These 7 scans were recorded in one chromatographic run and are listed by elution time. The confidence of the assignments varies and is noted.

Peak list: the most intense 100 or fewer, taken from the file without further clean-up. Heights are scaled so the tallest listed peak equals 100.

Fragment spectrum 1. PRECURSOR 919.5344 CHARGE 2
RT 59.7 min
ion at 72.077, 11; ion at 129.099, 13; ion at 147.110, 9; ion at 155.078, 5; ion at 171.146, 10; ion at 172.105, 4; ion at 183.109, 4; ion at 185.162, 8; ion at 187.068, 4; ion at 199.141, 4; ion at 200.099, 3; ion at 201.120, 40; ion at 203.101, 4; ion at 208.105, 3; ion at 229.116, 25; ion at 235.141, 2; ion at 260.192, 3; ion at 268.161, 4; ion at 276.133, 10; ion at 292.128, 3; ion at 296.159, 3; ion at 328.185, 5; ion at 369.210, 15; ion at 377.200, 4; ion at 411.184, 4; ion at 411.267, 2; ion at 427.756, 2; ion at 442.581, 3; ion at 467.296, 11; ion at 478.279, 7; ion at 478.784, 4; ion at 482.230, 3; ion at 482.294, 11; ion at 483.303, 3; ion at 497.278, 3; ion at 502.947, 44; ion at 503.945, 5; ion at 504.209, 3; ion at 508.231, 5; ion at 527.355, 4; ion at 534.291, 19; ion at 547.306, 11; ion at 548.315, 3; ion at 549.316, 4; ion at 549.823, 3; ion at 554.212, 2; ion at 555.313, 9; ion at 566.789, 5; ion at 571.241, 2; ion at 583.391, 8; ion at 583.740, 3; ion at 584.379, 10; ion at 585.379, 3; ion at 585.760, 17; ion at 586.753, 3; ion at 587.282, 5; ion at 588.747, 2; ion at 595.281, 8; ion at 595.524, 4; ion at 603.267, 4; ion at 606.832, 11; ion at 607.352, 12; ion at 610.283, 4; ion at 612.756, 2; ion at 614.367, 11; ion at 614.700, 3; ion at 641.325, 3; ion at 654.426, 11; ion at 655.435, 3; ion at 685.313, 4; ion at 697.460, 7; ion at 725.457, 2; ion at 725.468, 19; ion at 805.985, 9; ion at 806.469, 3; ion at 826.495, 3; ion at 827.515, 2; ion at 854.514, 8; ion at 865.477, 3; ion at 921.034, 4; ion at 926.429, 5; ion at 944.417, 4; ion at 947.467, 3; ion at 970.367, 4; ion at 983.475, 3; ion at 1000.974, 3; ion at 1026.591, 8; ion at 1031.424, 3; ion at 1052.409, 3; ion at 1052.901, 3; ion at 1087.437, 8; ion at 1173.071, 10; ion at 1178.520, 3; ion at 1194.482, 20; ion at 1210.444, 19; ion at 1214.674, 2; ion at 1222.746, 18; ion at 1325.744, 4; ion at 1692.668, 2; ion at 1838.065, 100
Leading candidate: VETTGKPLSVELGPGLLK
Probability correct: 90%
Bonds covered: 8 of 17; Source protein: A-type ATP synthase subunit A (atpA, A0A1N5S1F9); Species: Cuniculiplasma divulgatum; Measured neutral mass: 1837.054 Da
Peak labels:
201.12: a2
229.12: b2
1222.75: y12
584.38: y6
147.11: y1
697.46: y7
527.36: y5
826.50: y8
260.19: y2
585.38: y6 iso1

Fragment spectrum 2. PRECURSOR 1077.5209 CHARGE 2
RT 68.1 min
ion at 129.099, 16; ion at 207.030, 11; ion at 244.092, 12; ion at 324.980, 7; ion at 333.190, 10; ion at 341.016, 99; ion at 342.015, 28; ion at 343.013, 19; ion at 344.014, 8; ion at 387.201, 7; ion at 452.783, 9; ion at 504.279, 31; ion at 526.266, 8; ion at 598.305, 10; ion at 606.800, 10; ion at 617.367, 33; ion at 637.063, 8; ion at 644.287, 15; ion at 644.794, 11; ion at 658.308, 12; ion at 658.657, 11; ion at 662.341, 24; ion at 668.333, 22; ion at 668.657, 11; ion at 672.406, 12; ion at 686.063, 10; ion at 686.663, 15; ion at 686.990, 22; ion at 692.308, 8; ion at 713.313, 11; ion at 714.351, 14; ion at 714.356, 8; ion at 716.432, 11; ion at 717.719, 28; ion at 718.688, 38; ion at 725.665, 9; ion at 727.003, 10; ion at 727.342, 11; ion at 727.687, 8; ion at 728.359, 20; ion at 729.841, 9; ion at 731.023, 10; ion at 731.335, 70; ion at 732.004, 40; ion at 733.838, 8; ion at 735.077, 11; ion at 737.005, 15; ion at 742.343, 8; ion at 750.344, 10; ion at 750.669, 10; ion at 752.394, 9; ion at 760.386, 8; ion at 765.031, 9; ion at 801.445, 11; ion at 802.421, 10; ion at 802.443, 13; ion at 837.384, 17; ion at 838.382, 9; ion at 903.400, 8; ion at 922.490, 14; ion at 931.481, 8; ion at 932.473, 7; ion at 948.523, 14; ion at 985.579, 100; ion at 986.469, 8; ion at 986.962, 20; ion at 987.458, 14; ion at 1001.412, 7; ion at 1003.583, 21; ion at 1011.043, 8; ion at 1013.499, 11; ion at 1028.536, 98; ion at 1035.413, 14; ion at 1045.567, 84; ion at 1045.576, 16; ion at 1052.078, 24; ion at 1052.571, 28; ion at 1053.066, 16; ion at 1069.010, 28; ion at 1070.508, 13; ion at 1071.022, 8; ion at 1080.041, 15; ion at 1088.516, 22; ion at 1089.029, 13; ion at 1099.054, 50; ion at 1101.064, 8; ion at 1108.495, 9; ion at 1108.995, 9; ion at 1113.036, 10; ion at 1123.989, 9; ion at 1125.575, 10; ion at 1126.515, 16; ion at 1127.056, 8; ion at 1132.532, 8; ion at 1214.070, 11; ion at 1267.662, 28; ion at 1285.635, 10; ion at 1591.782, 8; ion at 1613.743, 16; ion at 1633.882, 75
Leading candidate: GFSTGIGDYDIPENAISEIR
Probability correct: 90%
Bonds covered: 6 of 19; Source protein: DNA-directed RNA polymerase subunit Rpo1N (rpo1N, A0A1R4A8L9); Species: Cuniculiplasma divulgatum; Measured neutral mass: 2153.027 Da
Peak labels:
1028.54: y9
617.37: y5
504.28: y4
1069.01: precursor-NH3²⁺
1126.52: b11
802.44: y7
1108.50: b11-H2O
1591.78: y14
931.48: y8

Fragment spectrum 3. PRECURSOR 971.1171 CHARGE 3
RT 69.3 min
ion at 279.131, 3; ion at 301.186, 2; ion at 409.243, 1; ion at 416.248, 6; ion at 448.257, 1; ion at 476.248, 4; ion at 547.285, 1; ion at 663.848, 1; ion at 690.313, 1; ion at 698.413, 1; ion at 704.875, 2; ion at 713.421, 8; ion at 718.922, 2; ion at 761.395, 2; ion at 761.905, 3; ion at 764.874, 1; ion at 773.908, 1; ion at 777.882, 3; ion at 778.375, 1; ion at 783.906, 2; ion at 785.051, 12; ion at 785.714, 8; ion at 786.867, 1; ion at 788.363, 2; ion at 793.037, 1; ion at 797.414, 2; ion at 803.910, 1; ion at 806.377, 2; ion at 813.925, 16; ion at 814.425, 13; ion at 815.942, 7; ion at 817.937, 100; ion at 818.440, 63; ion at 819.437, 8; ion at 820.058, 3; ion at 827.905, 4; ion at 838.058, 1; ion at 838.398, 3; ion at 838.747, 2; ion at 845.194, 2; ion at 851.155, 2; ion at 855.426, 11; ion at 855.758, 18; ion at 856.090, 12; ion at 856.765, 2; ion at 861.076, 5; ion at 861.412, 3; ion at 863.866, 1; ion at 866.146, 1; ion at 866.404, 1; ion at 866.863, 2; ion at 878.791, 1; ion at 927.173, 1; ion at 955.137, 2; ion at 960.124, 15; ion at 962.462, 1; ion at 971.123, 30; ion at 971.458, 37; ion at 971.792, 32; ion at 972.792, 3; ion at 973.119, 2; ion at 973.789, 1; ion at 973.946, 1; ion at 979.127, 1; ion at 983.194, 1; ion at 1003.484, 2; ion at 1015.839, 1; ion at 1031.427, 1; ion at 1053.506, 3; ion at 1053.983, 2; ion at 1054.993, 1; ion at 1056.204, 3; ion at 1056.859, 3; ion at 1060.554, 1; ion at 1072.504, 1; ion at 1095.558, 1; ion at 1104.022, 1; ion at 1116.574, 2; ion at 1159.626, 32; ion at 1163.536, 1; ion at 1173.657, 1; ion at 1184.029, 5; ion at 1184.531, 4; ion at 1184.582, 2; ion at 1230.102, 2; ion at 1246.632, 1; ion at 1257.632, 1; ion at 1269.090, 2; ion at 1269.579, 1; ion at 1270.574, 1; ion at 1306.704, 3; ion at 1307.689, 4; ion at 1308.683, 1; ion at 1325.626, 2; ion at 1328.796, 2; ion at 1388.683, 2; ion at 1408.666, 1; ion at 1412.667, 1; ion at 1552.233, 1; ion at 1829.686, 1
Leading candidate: FNLAVC[+57.0215]TPYNADFDGDEMNLHVLQK
Probability correct: 90%
Bonds covered: 6 of 24; Source protein: DNA-directed RNA polymerase subunit Rpo1N (rpo1N, A0A1R4A8L9); Species: Cuniculiplasma divulgatum; Measured neutral mass: 2910.329 Da
Peak labels:
971.46: precursor³⁺ iso1
971.79: precursor³⁺ iso2
971.12: precursor³⁺
1184.03: y20²⁺
1184.53: y20²⁺ iso1
1053.51: y18²⁺
788.36: b7-H2O
806.38: b7
1325.63: y23²⁺
1269.09: y22²⁺
1163.54: b10-NH3
866.40: y15²⁺
764.87: y13-NH3²⁺
1104.02: y19²⁺
547.29: y9-H2O²⁺

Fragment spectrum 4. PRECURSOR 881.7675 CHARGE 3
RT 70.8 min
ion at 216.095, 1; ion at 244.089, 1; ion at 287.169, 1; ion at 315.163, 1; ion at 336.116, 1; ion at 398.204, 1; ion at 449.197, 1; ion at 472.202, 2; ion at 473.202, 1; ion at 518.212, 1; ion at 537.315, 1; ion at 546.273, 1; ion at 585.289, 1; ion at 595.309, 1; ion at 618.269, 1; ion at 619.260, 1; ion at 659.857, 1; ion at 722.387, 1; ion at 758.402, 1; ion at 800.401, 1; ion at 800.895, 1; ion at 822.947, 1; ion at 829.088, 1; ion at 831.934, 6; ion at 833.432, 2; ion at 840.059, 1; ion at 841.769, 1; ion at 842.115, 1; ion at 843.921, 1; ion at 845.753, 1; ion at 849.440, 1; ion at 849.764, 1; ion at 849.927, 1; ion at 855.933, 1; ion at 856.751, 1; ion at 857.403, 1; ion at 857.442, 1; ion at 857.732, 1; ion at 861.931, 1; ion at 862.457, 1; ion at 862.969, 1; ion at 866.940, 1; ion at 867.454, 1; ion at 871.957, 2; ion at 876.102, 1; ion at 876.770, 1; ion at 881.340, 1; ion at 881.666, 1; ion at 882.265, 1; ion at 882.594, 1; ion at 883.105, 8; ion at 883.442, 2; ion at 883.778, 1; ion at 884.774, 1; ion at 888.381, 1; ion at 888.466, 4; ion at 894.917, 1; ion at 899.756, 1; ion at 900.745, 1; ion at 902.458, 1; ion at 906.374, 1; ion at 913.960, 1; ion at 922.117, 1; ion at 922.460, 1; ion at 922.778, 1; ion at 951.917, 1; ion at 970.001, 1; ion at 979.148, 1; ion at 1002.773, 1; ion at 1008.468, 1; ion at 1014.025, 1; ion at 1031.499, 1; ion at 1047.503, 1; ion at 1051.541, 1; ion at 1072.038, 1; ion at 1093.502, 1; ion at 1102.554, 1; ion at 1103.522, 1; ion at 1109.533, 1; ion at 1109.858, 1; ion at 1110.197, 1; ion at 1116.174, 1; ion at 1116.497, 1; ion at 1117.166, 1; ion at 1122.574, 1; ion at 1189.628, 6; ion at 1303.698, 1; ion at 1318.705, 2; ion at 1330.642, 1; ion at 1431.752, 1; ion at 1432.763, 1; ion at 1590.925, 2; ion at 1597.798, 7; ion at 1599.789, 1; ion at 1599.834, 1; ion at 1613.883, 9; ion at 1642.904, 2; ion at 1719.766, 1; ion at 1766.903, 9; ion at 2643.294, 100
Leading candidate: SAGVTSDSLDIPGIEVAEINESFHR
Probability correct: 60%
Measured neutral mass: 2642.281 Da
Peak labels:
2643.29: precursor
1597.80: y14
315.16: b4
216.10: b3
876.10: precursor-NH3³⁺
855.93: y15²⁺
970.00: y17²⁺
398.20: b5-H2O
618.27: b7
1330.64: y11
1031.50: y8
902.46: y7
546.27: y4

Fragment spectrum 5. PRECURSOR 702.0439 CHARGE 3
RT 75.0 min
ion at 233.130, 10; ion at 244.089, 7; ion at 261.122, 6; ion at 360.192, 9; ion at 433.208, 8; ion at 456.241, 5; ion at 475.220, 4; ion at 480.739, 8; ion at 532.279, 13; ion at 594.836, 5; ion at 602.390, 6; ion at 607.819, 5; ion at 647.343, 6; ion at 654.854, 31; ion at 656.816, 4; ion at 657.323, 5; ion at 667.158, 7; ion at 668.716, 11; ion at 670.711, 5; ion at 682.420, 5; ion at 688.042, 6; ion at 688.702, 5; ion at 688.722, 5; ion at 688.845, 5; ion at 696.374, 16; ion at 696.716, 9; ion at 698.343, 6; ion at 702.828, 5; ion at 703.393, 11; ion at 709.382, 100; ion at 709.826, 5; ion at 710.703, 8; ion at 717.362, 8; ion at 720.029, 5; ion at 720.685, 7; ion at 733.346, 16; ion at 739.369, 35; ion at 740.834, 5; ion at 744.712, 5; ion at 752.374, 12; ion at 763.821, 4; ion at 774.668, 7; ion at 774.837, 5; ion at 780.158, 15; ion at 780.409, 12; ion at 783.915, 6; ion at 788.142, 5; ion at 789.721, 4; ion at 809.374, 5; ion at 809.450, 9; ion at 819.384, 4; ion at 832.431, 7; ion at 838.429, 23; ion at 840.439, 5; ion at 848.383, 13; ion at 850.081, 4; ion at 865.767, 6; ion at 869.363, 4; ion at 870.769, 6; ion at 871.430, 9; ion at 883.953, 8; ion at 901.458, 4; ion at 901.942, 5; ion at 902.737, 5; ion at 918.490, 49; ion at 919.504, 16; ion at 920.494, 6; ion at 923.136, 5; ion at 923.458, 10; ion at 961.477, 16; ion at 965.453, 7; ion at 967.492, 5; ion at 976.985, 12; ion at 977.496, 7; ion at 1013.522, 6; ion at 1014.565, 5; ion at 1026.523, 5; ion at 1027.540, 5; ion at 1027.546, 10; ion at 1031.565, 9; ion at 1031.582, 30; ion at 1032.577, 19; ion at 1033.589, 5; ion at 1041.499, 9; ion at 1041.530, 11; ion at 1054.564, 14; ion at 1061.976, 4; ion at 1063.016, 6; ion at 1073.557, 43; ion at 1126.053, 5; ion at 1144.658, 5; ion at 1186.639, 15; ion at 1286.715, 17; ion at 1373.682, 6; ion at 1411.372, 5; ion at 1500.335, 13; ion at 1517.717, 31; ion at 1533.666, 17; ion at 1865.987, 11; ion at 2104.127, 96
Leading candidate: M[+15.9949]LVDSIGDIIISNDGATILK
Probability correct: 90%
Bonds covered: 7 of 19; Source protein: Thermosome subunit alpha (CPM_1359, A0A1N5VEY8); Species: Cuniculiplasma divulgatum; Measured neutral mass: 2103.110 Da
Peak labels:
2104.13: precursor
918.49: y9
1073.56: b10
696.37: precursor-NH3³⁺
1186.64: b11
233.13: a2
360.19: b3
1031.57: y10
261.12: b2
602.39: y6
657.32: b6-H2O
1014.57: y10-NH3
1144.66: y11
475.22: b4
901.46: y9-NH3

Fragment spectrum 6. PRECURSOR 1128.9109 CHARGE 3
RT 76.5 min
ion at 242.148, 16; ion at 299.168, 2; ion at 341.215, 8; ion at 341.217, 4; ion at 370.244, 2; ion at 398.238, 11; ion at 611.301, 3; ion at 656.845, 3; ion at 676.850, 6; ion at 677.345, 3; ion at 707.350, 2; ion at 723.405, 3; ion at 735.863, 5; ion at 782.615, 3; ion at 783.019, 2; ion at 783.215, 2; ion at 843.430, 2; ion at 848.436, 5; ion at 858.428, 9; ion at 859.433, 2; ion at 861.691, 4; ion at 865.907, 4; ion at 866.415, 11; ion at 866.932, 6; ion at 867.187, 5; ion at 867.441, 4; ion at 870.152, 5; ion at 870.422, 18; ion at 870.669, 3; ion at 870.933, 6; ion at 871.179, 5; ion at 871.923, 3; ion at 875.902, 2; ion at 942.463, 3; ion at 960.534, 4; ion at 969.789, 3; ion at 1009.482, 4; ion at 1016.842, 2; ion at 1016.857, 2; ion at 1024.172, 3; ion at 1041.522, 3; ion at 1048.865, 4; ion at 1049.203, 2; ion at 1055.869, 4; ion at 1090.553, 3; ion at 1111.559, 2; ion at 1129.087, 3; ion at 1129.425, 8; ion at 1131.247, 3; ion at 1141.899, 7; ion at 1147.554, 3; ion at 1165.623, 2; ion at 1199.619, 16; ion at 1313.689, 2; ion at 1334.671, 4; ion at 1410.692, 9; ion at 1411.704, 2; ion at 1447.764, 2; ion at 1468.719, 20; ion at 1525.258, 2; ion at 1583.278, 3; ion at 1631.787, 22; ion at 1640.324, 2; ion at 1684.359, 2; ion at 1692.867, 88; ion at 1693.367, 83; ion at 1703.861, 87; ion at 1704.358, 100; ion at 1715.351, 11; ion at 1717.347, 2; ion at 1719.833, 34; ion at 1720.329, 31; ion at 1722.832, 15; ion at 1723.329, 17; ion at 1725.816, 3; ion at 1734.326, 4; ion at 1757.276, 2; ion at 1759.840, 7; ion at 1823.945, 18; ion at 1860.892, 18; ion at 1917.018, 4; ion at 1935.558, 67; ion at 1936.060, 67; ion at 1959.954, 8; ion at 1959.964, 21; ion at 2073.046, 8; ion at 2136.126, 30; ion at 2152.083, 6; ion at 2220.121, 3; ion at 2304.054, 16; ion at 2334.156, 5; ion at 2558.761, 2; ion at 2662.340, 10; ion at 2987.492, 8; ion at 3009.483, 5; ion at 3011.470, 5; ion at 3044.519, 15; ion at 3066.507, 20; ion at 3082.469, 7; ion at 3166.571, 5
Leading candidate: GAIVGPDISQLNFIVTQYGPDPLEKPEETKE
Probability correct: 90%
Bonds covered: 13 of 30; Source protein: Small ribosomal subunit protein eS6 (rps6e, A0A1N5W8Y7); Species: Cuniculiplasma divulgatum; Measured neutral mass: 3383.711 Da
Peak labels:
1692.87: precursor²⁺
1693.37: precursor²⁺ iso1
1631.79: y14
1468.72: y13
1860.89: y16
242.15: b3
1199.62: y10
3044.52: y27
398.24: b5
2662.34: y23
2987.49: y26
2073.05: y18
1959.95: y17
1759.84: y15
2334.16: y20
341.22: b4
1917.02: b18
723.41: b8
2220.12: y19
370.24: a5
1165.62: b12

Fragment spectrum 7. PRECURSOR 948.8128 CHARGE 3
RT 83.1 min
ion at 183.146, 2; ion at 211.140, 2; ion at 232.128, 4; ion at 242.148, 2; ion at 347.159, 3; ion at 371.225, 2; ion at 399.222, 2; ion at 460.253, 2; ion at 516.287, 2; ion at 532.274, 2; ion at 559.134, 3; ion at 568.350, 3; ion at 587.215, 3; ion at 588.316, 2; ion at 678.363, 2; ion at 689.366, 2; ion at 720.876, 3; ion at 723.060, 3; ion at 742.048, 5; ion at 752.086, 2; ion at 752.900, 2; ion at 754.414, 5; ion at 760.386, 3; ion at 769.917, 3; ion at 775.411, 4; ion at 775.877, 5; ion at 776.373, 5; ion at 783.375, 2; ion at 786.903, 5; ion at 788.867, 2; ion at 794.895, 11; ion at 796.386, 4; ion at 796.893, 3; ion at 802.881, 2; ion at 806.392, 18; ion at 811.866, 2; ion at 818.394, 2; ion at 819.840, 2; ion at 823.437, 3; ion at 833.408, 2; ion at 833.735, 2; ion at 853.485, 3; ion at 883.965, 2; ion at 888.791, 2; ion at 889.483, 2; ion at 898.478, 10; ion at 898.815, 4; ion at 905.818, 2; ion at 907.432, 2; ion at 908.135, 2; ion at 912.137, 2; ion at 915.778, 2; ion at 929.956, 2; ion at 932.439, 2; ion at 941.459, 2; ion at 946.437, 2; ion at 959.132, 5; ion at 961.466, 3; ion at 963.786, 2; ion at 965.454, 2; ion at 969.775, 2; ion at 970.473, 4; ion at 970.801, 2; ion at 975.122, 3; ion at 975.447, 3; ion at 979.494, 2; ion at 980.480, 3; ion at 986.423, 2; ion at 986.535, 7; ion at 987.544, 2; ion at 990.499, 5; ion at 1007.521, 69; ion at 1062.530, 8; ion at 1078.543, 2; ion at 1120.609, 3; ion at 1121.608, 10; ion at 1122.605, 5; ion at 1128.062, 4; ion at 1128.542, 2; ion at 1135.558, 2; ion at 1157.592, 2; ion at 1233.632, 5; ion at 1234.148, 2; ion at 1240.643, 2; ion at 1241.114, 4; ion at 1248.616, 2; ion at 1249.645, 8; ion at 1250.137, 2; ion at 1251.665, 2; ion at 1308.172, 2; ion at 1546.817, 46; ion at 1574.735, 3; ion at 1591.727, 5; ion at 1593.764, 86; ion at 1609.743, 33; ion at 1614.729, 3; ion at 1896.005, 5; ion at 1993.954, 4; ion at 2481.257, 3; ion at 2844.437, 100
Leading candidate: KEIPTVENIQDTVESVLMETQIDGR
Probability correct: 90%
Bonds covered: 10 of 24; Source protein: Vitamin B12-dependent ribonucleotide reductase (CPM_1941, A0A1N5WV52); Species: Cuniculiplasma divulgatum; Measured neutral mass: 2843.417 Da
Peak labels:
2844.44: precursor
1007.52: b9-NH3
1249.65: b22²⁺
1062.53: y9
1896.01: b17
1241.11: b22-NH3²⁺
2481.26: b22-NH3
1248.62: y11
689.37: y6
818.39: y7
1078.54: b19²⁺
833.41: b15-H2O²⁺
588.32: y5
399.22: b7²⁺
1240.64: b22-H2O²⁺
371.23: b3
1250.14: b22²⁺ iso1
460.25: y4

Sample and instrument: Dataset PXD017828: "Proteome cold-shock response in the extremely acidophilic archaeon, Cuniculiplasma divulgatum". Sampled organism(s): Cuniculiplasma divulgatum. Sample conditions: strain: S5 (JCM 30642T); material: cells; medium: modified DSMZ medium 88. The digestion used trypsin.